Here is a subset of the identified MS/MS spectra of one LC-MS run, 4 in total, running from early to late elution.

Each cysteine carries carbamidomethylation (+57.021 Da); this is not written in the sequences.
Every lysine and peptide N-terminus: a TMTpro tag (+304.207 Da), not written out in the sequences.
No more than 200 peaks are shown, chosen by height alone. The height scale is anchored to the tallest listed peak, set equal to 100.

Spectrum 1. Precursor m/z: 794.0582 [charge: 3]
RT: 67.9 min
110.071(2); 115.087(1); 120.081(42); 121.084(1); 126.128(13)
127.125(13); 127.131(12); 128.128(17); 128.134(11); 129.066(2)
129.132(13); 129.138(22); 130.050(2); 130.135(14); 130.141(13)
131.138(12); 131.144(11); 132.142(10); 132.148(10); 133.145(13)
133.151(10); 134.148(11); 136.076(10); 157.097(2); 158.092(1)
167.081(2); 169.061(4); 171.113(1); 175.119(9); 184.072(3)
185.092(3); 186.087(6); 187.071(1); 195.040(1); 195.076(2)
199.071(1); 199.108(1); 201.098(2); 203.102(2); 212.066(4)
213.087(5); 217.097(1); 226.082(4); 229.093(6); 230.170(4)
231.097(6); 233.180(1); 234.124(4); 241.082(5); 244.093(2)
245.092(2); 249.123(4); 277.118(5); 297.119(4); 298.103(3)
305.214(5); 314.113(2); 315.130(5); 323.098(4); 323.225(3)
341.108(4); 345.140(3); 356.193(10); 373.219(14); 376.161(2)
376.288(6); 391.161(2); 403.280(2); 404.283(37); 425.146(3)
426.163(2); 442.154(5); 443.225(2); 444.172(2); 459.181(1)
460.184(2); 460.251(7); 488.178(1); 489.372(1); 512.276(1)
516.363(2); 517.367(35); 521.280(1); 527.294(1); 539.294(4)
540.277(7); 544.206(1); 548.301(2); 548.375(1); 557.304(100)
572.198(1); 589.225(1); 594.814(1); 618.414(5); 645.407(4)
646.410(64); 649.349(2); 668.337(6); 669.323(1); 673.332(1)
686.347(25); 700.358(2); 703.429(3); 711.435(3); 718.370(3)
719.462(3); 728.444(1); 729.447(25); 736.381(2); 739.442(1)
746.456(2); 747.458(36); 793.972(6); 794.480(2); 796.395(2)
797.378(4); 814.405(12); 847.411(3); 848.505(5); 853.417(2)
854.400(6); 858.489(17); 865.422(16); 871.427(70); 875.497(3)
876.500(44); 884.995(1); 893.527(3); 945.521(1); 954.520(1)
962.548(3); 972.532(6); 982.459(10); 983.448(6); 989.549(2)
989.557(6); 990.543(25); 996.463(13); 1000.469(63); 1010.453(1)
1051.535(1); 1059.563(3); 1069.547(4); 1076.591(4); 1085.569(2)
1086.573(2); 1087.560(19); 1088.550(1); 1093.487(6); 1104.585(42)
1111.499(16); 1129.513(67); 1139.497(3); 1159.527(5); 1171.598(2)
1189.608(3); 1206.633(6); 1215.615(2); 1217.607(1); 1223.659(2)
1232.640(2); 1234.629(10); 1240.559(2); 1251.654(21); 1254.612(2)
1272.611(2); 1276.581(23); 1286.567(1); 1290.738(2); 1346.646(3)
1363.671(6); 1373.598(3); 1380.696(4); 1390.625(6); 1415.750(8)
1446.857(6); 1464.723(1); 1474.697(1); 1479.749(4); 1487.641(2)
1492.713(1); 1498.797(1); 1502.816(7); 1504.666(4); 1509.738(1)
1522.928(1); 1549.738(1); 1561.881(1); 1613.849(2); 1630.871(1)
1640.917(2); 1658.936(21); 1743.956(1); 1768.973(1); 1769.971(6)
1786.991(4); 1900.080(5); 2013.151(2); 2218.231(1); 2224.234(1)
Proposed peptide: VLETENNFEEGQEPSPTR (99%)
Peaks accounted for:
| m/z | ion |
|---|---|
| 120.081 | imm F |
| 121.084 | imm F 13C |
| 126.128 | reporter ion |
| 127.125 | reporter ion |
| 127.131 | reporter ion |
| 128.128 | reporter ion |
| 128.134 | reporter ion |
| 129.132 | reporter ion |
| 129.138 | reporter ion |
| 130.135 | reporter ion |
| 130.141 | reporter ion |
| 131.138 | reporter ion |
| 131.144 | reporter ion |
| 132.142 | reporter ion |
| 132.148 | reporter ion |
| 133.145 | reporter ion |
| 133.151 | reporter ion |
| 134.148 | reporter ion |
| 157.097 | internal-PS-28 |
| 158.092 | y1-17 |
| 167.081 | internal-PS-18 |
| 169.061 | internal-EG-18 |
| 171.113 | internal-PT-28 |
| 175.119 | y1 |
| 185.092 | internal-PS |
| 186.087 | internal-GQ |
| 187.071 | internal-EG |
| 199.108 | internal-PT |
| 201.098 | internal-NN-28 |
| 203.102 | internal-ET-28 |
| 213.087 | internal-ET-18 |
| 226.082 | internal-EN-18 |
| 229.093 | internal-NN |
| 231.097 | internal-ET |
| 244.093 | internal-EN |
| 249.123 | internal-FE-28 |
| 277.118 | internal-FE |
| 297.119 | internal-EGQ-18 |
| 305.214 | intact tag |
| 315.130 | internal-EGQ |
| 345.140 | internal-TEN |
| 356.193 | y3-17 |
| 373.219 | y3 |
| 376.161 | internal-NNF |
| 376.288 | a1 |
| 391.161 | internal-NFE |
| 404.283 | b1 |
| 443.225 | y4-17 |
| 444.172 | internal-EEGQ |
| 459.181 | internal-TENN |
| 460.251 | y4 |
| 489.372 | a2 |
| 517.367 | b2 |
| 539.294 | y5-18 |
| 540.277 | y5-17 |
| 557.304 | y5 |
| 618.414 | a3 |
| 646.410 | b3 |
| 668.337 | y6-18 |
| 669.323 | y6-17 |
| 686.347 | y6 |
| 719.462 | a4 |
| 729.447 | b4-18 |
| 747.458 | b4 |
| 796.395 | y7-18 |
| 797.378 | y7-17 |
| 814.405 | y7 |
| 848.505 | a5 |
| 853.417 | y8-18 |
| 854.400 | y8-17 |
| 858.489 | b5-18 |
| 871.427 | y8 |
| 876.500 | b5 |
| 962.548 | a6 |
| 972.532 | b6-18 |
| 982.459 | y9-18 |
| 983.448 | y9-17 |
| 990.543 | b6 |
| 1000.469 | y9 |
| 1076.591 | a7 |
| 1086.573 | b7-18 |
| 1087.560 | b7-17 |
| 1104.585 | b7 |
| 1111.499 | y10-18 |
| 1129.513 | y10 |
| 1223.659 | a8 |
| 1234.629 | b8-17 |
| 1251.654 | b8 |
| 1276.581 | y11 |
| 1363.671 | b9-17 |
| 1373.598 | y12-17 |
| 1380.696 | b9 |
| 1390.625 | y12 |
| 1487.641 | y13-17 |
| 1492.713 | b10-17 |
| 1504.666 | y13 |
| 1509.738 | b10 |
| 1549.738 | b11-17 |

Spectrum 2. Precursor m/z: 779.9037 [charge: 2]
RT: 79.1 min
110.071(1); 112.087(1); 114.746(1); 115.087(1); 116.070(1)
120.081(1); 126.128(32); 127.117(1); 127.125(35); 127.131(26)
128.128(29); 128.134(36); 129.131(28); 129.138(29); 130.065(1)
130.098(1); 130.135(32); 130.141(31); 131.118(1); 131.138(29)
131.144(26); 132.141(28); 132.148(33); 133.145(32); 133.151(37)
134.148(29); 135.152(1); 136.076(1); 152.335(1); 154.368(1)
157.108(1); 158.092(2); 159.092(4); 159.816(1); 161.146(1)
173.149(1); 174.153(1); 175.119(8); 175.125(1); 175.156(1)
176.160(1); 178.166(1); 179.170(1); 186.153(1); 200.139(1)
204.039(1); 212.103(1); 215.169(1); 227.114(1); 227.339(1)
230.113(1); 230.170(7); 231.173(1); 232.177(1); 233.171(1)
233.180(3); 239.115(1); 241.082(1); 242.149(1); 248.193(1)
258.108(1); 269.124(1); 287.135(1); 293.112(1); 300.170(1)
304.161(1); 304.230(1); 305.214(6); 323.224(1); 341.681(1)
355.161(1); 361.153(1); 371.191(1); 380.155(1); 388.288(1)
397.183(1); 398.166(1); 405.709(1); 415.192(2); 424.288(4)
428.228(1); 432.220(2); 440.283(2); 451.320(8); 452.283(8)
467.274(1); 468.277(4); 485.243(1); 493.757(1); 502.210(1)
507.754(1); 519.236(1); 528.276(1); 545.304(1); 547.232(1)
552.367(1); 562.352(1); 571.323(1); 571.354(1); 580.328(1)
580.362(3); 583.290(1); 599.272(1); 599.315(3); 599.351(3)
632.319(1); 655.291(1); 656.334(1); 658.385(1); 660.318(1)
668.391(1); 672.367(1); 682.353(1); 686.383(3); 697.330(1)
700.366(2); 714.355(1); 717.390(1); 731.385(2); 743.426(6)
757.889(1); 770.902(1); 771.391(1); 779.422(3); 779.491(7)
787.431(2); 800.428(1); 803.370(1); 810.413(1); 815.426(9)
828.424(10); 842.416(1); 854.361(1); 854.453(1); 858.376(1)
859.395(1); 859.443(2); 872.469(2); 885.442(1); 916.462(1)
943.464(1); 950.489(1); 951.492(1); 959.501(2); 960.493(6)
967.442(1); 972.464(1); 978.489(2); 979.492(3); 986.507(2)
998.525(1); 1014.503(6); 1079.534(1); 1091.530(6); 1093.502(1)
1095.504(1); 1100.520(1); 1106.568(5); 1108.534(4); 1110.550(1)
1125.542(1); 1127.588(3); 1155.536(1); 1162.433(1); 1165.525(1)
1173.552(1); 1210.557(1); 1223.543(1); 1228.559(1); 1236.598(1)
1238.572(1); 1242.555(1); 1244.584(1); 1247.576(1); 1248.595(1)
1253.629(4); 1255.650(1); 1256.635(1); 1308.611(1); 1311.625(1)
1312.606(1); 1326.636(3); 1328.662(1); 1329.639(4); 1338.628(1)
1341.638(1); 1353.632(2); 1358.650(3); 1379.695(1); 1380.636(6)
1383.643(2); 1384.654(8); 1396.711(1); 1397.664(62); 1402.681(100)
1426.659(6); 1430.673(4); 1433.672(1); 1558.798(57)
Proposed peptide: YMTQWIQER (99%)
Peaks accounted for:
| m/z | ion |
|---|---|
| 112.087 | imm R-17 |
| 126.128 | reporter ion |
| 127.125 | reporter ion |
| 127.131 | reporter ion |
| 128.128 | reporter ion |
| 128.134 | reporter ion |
| 129.131 | reporter ion |
| 129.138 | reporter ion |
| 130.135 | reporter ion |
| 130.141 | reporter ion |
| 131.138 | reporter ion |
| 131.144 | reporter ion |
| 132.141 | reporter ion |
| 132.148 | reporter ion |
| 133.145 | reporter ion |
| 133.151 | reporter ion |
| 134.148 | reporter ion |
| 135.152 | reporter ion |
| 136.076 | imm Y |
| 157.108 | y1-18 |
| 158.092 | y1-17 |
| 159.092 | imm W |
| 175.119 | y1 |
| 287.135 | y2-17 |
| 304.161 | y2 |
| 305.214 | intact tag |
| 415.192 | y3-17 |
| 432.220 | y3 |
| 440.283 | a1 |
| 468.277 | b1 |
| 528.276 | y4-17 |
| 545.304 | y4 |
| 571.323 | a2 |
| 599.315 | b2 |
| 672.367 | a3 |
| 682.353 | b3-18 |
| 700.366 | b3 |
| 714.355 | y5-17 |
| 731.385 | y5 |
| 770.902 | parent-18^2 |
| 771.391 | parent-17^2 |
| 800.428 | a4 |
| 810.413 | b4-18 |
| 828.424 | b4 |
| 842.416 | y6-17 |
| 859.443 | y6 |
| 943.464 | y7-17 |
| 960.493 | y7 |
| 986.507 | a5 |
| 1014.503 | b5 |
| 1091.530 | y8 |
| 1127.588 | b6 |
| 1255.650 | b7 |
| 1558.798 | parent |

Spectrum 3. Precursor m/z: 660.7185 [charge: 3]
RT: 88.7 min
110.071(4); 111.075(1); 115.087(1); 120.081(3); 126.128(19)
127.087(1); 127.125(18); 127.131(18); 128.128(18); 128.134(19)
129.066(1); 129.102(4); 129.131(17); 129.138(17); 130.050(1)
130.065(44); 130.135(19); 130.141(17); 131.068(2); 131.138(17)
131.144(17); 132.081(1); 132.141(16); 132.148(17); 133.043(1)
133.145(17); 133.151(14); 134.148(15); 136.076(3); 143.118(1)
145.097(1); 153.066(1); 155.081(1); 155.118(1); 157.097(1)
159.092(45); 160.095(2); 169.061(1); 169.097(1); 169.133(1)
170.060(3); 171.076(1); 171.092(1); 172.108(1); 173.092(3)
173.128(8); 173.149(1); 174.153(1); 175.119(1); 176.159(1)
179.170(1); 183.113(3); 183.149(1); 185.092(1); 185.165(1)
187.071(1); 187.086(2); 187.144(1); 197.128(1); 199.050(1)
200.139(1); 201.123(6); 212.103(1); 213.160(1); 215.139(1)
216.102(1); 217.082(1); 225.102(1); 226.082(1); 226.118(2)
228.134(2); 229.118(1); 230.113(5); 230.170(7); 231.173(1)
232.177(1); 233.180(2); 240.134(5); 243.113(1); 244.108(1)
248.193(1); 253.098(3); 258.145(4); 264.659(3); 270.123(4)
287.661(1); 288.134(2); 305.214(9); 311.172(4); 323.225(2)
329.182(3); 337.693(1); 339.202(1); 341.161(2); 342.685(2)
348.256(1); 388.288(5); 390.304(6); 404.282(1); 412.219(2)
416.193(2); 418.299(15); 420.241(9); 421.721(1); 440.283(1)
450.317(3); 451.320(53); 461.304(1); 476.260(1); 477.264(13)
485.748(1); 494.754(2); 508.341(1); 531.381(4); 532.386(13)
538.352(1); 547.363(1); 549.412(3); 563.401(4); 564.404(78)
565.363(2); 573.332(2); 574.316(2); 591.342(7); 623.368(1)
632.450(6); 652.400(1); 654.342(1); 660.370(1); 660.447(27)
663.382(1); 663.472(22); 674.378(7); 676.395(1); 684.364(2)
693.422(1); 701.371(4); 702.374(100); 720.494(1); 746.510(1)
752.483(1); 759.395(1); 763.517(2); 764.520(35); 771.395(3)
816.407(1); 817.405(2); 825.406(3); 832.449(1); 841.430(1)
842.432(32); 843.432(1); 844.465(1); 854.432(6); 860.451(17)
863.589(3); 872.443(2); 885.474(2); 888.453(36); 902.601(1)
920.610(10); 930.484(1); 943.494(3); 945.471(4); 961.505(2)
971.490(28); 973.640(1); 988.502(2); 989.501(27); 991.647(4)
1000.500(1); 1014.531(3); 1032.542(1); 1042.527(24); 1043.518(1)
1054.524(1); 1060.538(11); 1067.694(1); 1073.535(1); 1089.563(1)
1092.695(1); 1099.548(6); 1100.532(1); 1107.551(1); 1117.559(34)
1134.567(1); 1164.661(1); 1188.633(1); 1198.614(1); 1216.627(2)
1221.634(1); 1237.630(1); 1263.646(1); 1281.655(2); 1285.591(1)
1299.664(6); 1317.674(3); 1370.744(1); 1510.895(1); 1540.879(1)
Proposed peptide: DGPQWTAGVTVLK (99%)
Peaks accounted for:
| m/z | ion |
|---|---|
| 126.128 | reporter ion |
| 127.087 | internal-GP-28 |
| 127.125 | reporter ion |
| 127.131 | reporter ion |
| 128.128 | reporter ion |
| 128.134 | reporter ion |
| 129.066 | internal-AG |
| 129.102 | internal-GV-28 |
| 129.131 | reporter ion |
| 129.138 | reporter ion |
| 130.135 | reporter ion |
| 130.141 | reporter ion |
| 131.138 | reporter ion |
| 131.144 | reporter ion |
| 132.141 | reporter ion |
| 132.148 | reporter ion |
| 133.145 | reporter ion |
| 133.151 | reporter ion |
| 134.148 | reporter ion |
| 145.097 | internal-TA-28 |
| 155.081 | internal-GP |
| 157.097 | internal-GV |
| 159.092 | imm W |
| 160.095 | imm W 13C |
| 173.092 | internal-TA |
| 173.128 | internal-VT-28 |
| 183.113 | internal-VT-18 |
| 185.165 | internal-VL-28 |
| 201.123 | internal-VT |
| 212.103 | internal-TAG-18 |
| 213.160 | internal-VL |
| 226.118 | internal-PQ |
| 228.134 | internal-AGV |
| 230.113 | internal-TAG |
| 240.134 | internal-GVT-18 |
| 258.145 | internal-GVT |
| 270.123 | internal-WT-18 |
| 288.134 | internal-WT |
| 305.214 | intact tag |
| 329.182 | internal-TAGV |
| 416.193 | internal-QWT |
| 420.241 | b1 |
| 451.320 | y1 |
| 477.264 | b2 |
| 564.404 | y2 |
| 574.316 | b3 |
| 663.472 | y3 |
| 674.378 | a4 |
| 684.364 | b4-18 |
| 702.374 | b4 |
| 746.510 | y4-18 |
| 764.520 | y4 |
| 863.589 | y5 |
| 888.453 | b5 |
| 902.601 | y6-18 |
| 920.610 | y6 |
| 961.505 | a6 |
| 971.490 | b6-18 |
| 973.640 | y7-18 |
| 989.501 | b6 |
| 991.647 | y7 |
| 1032.542 | a7 |
| 1042.527 | b7-18 |
| 1060.538 | b7 |
| 1089.563 | a8 |
| 1092.695 | y8 |
| 1099.548 | b8-18 |
| 1100.532 | b8-17 |
| 1117.559 | b8 |
| 1188.633 | a9 |
| 1198.614 | b9-18 |
| 1216.627 | b9 |
| 1299.664 | b10-18 |
| 1317.674 | b10 |

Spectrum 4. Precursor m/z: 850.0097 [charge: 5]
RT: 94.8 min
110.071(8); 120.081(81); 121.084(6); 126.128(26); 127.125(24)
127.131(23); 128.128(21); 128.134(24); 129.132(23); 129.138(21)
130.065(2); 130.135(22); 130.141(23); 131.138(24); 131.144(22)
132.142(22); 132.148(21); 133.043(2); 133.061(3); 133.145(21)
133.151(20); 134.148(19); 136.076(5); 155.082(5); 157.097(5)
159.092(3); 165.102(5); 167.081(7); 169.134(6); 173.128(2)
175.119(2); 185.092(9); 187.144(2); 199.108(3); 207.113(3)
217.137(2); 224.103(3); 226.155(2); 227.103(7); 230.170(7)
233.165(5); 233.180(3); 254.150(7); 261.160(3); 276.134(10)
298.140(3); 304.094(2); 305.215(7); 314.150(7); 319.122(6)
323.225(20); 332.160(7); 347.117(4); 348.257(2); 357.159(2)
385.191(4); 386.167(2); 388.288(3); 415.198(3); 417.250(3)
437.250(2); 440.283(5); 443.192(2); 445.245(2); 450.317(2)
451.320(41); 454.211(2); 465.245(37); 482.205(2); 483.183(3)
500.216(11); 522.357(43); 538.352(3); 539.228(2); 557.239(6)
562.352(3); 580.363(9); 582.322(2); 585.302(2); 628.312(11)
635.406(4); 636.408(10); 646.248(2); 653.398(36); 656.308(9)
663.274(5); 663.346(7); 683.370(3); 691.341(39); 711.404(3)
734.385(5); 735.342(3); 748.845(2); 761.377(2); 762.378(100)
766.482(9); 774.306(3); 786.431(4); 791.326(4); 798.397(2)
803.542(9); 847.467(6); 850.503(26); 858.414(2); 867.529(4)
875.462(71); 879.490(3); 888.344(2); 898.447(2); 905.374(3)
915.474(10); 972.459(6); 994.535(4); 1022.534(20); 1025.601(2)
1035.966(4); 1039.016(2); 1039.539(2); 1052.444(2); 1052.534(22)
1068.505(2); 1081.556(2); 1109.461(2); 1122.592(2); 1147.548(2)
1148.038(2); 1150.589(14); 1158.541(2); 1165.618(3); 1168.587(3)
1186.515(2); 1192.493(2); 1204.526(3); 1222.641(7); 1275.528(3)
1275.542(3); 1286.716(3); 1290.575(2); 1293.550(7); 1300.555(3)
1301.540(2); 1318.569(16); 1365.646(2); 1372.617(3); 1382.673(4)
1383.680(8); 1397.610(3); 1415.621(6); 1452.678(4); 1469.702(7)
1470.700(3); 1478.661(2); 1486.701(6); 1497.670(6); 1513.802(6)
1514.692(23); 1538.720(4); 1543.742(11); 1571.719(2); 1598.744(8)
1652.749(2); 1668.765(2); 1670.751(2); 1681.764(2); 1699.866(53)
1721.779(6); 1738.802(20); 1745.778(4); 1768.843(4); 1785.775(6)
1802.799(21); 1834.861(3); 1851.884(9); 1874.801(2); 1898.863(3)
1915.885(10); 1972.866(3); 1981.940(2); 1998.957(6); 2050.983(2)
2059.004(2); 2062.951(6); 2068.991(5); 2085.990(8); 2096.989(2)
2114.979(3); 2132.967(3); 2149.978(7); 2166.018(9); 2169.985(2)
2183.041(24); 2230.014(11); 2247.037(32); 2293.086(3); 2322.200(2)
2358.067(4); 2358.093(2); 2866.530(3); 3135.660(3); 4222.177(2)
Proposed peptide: CWSSDTYNPVPGVMDGVPSSNNYQGGFGTTLMAK (90%)
Peaks accounted for:
| m/z | ion |
|---|---|
| 120.081 | imm F |
| 121.084 | imm F 13C |
| 126.128 | reporter ion |
| 127.125 | reporter ion |
| 127.131 | reporter ion |
| 128.128 | reporter ion |
| 128.134 | reporter ion |
| 129.132 | reporter ion |
| 129.138 | reporter ion |
| 130.135 | reporter ion |
| 130.141 | reporter ion |
| 131.138 | reporter ion |
| 131.144 | reporter ion |
| 132.142 | reporter ion |
| 132.148 | reporter ion |
| 133.043 | imm C(cam) |
| 133.145 | reporter ion |
| 133.151 | reporter ion |
| 134.148 | reporter ion |
| 136.076 | imm Y |
| 159.092 | imm W |
| 254.150 | internal-VPG |
| 304.094 | internal-MDG |
| 305.215 | intact tag |
| 385.191 | internal-PGVM |
| 386.167 | internal-PSSN |
| 437.250 | a1 |
| 451.320 | y1 |
| 465.245 | b1 |
| 500.216 | internal-PGVMD |
| 522.357 | y2 |
| 557.239 | internal-PGVMDG |
| 653.398 | y3 |
| 663.274 | internal-PSSNNY |
| 766.482 | y4 |
| 867.529 | y5 |
| 1025.601 | y7 |
| 1039.016 | y17^2 |
| 1186.515 | b7-18 |
| 1204.526 | b7 |
| 1286.716 | y10 |
| 1290.575 | a8 |
| 1300.555 | b8-18 |
| 1301.540 | b8-17 |
| 1318.569 | b8 |
| 1397.610 | b9-18 |
| 1415.621 | b9 |
| 1486.701 | a10 |
| 1497.670 | b10-17 |
| 1514.692 | b10 |
| 1668.765 | b12 |
| 1898.863 | b14 |
| 2169.985 | b17 |

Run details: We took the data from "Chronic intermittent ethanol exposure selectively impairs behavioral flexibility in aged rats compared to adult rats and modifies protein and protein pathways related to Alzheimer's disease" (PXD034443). The sample originates from Rattus norvegicus. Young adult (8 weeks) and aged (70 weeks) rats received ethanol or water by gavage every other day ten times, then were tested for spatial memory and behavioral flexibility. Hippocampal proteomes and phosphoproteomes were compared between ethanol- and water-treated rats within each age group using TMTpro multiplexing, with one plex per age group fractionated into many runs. Sample conditions: material: hippocampus; time: young adult (8 weeks old at start); tmt mix: ethanol gavage and water gavage rats; fraction: 8. Cleaved with trypsin. Instrument used: Q Exactive HF.